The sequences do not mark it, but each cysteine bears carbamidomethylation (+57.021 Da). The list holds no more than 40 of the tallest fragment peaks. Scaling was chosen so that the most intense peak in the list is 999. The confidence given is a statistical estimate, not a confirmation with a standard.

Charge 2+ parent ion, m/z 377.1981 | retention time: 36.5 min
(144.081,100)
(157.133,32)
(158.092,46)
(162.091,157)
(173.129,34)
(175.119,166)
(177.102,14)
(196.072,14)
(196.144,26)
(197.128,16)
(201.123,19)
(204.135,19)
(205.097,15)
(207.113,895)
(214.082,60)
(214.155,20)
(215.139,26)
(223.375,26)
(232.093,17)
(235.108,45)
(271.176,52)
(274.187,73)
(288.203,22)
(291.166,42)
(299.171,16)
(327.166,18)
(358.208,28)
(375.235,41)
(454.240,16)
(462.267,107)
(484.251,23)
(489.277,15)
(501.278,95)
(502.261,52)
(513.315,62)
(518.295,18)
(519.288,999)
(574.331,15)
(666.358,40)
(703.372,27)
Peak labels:
- y(1)-NH3, 158.092
- internal SL-CO, 173.129
- y(1), 175.119
- internal FG-CO, 177.102
- internal SL, 201.123
- internal FG, 205.097
- a(2), 207.113
- internal GSS-H2O, 214.082
- internal GSS, 232.093
- b(2), 235.108
- y(2)-NH3, 271.176
- y(2), 288.203
- y(3)-NH3, 358.208
- y(3), 375.235
- y(4), 462.267
- y(5)-H2O, 501.278
- y(5)-NH3, 502.261
- y(5), 519.288
- y(6), 666.358
Best hit: SFGSSLR, probability 99%
Modifications: none
Formula: C32H52N10O11
Monoisotopic mass: 752.3817 Da
Intensity explained: 78%
Cleavages seen: 6 of 6
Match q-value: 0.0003
From protein: RRM domain-containing protein (KK1_011575, A0A151TE70)
Position in protein: 192-198
Organism: Cajanus cajan
Observed mass: 752.382 Da
Residues the ladder does not order: none

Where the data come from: The biological material was derived from Cajanus cajan. Recorded for this sample: material: leaf. The protein sample was treated with trypsin for digestion. Data acquired on Q Exactive HF.